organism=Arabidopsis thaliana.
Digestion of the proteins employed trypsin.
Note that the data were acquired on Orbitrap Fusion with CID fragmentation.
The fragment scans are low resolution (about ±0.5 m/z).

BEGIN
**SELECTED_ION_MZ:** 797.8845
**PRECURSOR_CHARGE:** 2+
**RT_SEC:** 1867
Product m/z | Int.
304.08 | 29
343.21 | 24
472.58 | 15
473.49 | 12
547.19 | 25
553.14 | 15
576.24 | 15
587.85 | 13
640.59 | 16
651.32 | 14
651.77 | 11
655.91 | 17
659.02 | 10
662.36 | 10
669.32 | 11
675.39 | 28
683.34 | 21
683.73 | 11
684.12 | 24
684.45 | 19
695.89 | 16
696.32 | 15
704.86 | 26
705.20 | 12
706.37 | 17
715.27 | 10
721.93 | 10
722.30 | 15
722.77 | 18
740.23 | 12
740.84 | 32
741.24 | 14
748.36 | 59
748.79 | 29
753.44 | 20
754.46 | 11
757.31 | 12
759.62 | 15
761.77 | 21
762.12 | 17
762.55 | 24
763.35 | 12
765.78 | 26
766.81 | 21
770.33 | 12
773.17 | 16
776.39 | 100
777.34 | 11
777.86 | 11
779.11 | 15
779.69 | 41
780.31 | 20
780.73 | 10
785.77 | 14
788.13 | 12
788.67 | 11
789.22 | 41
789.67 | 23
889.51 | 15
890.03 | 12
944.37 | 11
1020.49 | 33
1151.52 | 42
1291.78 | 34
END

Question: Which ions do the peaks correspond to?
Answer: y2 +ER = 304.08 | y4 +NE = 547.19 | y5 +K = 675.39 | y6 +T = 776.39 | y7 +I = 889.51 | y8 +M = 1020.49 | y9 +M = 1151.52 | y9^2 = 576.24 | y11^2 +QE = 704.86 | y12^2 +S = 748.36 | b6 = 706.37 | parent-H2O^2 = 789.22 | y6 13C = 777.34

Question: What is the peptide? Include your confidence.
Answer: VSQEMMITKNEER [almost certain]

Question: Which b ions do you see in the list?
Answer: b6.

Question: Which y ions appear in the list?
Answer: y2, y4, y5, y6, y7, y8, y9, y11 and y12.

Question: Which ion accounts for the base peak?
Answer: Assignment for m/z 776.39: y6, i.e. the last 6 residues (TKNEER), charge 1+.

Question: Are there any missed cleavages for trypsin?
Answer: 1, C-terminal to K9.